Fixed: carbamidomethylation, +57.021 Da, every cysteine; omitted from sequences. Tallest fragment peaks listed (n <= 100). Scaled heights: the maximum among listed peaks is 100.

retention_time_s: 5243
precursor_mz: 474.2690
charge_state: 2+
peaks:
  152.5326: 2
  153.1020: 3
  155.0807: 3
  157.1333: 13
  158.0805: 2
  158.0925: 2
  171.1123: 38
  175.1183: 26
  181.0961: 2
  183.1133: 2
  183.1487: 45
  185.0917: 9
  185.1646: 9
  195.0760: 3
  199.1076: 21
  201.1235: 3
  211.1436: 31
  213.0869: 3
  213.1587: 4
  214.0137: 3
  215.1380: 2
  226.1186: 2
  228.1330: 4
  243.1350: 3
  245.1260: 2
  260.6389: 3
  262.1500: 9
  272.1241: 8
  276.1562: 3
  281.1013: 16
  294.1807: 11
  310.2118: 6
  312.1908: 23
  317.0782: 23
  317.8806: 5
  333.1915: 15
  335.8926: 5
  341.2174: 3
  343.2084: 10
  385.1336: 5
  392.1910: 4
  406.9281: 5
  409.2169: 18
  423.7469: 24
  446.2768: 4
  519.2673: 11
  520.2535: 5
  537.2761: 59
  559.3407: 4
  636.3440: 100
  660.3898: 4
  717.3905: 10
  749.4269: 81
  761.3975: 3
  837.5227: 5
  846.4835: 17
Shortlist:
* TPLVQFSR | very high
Mods: none
Elemental formula: C43H70N12O12
Backbone bonds with an ion: 7 of 7
Organism: Pseudomonas aeruginosa
Neutral mass: 946.523 Da
Peak assignments: 158.0925 is y1-NH3, 171.1123 is a2, 175.1183 is y1, 181.0961 is b2-H2O, 183.1487 is internal PL-CO, 185.1646 is internal LV-CO, 199.1076 is b2, 211.1436 is internal PL, 213.1587 is internal LV, 228.1330 is internal VQ, 245.1260 is y2-NH3, 262.1500 is y2, 294.1807 is b3-H2O, 310.2118 is internal PLV, 312.1908 is b3, 341.2174 is internal LVQ, 392.1910 is y3-NH3, 409.2169 is y3, 423.7469 is y7++, 519.2673 is y4-H2O, 520.2535 is y4-NH3, 537.2761 is y4, 636.3440 is y5, 749.4269 is y6, 846.4835 is y7

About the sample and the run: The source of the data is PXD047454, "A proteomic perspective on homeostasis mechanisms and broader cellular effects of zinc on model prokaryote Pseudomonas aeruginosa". Sample: Pseudomonas aeruginosa PAO1. Sample conditions: material: cells; medium: M9 minimal medium; time: 16 h (mid-log phase). Protease used: trypsin. The instrument was Q Exactive.